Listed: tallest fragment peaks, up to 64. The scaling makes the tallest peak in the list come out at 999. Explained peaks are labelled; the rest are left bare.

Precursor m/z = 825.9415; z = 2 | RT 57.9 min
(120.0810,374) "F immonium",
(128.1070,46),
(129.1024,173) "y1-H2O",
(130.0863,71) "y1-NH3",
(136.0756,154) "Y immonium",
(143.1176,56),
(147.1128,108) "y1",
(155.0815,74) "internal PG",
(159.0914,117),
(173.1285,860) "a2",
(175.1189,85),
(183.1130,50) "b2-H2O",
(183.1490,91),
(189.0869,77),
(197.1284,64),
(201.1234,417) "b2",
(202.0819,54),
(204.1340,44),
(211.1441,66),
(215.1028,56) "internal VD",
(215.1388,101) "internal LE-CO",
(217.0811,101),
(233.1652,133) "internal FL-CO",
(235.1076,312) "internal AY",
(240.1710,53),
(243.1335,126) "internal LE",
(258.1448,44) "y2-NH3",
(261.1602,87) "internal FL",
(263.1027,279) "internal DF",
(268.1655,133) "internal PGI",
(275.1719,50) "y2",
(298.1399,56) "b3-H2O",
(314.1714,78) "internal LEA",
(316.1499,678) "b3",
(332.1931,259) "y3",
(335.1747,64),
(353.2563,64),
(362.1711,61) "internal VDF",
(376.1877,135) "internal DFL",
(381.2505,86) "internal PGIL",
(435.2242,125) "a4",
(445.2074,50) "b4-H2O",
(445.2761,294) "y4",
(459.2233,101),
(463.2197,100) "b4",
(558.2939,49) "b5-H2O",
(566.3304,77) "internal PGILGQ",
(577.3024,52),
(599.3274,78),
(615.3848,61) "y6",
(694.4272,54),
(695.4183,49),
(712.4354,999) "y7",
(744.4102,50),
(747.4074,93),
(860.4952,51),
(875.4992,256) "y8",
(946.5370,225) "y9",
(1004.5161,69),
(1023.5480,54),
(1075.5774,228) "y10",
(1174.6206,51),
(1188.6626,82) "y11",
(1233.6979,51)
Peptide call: TVDFLEAYPGILGQK, probability 0.99
Modified residues: none
Formula: C77H119N17O23
Precursor error: +1.2 ppm
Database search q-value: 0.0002
Protein: Peroxisomal acyl-coenzyme A oxidase 3 (Acox3, Q9EPL9)
Organism: Mus musculus
Order not shown by the fragments: T1-V2, G10-I11

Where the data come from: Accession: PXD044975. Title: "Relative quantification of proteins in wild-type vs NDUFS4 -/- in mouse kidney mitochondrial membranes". The sample analysed here came from Mus musculus. Sample details: material: kidney mitochondrial membranes; genotype: wild type; health: healthy; time: age 4-5 weeks. The digestion used trypsin. Instrument: Q Exactive HF, HCD.